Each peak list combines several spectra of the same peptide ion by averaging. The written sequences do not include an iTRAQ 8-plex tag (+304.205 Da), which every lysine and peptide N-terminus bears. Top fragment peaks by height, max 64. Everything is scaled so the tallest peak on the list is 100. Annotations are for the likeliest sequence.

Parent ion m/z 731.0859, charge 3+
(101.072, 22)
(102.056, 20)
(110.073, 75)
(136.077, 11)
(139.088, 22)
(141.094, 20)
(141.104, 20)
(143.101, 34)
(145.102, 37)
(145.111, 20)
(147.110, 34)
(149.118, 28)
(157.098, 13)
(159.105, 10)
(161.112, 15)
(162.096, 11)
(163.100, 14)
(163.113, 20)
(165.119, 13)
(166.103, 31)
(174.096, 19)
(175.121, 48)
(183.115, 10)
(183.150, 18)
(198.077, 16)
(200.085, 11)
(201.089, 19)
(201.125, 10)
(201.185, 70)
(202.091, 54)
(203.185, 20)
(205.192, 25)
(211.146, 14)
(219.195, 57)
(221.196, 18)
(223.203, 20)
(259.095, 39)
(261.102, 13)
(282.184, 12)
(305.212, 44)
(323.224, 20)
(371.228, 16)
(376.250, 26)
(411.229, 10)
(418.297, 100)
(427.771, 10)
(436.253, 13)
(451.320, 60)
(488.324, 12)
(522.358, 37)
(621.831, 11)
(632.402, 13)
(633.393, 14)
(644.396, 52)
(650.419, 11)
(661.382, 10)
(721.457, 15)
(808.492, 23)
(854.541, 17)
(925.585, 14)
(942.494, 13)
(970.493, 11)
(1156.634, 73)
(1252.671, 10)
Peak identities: [(101.072, "Imm-Q"), (102.056, "Imm-E"), (282.184, "internal-PLA"), (305.212, "cleaved tag"), (411.229, "internal-EPLA"), (418.297, "b1"), (451.320, "y1"), (522.358, "y2"), (632.402, "y3-H2O"), (633.393, "y3-NH3"), (644.396, "b3"), (650.419, "y3"), (721.457, "y4"), (808.492, "y5"), (854.541, "b5"), (925.585, "b6"), (1252.671, "b9-H2O")]
Best candidate: LPEPLAEESLSAQAK (prob. 99%)
Modifications: only the fixed ones
Theoretical neutral mass: 2190.2357 Da
Share of listed intensity explained: 30%
Bond coverage: 9 of 14
From protein: Bifunctional glutamine synthetase adenylyltransferase/adenylyl-removing enzyme (glnE, P30870)
Protein positions: 19-33

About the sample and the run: Sample: Escherichia coli. The method of fragmentation was HCD.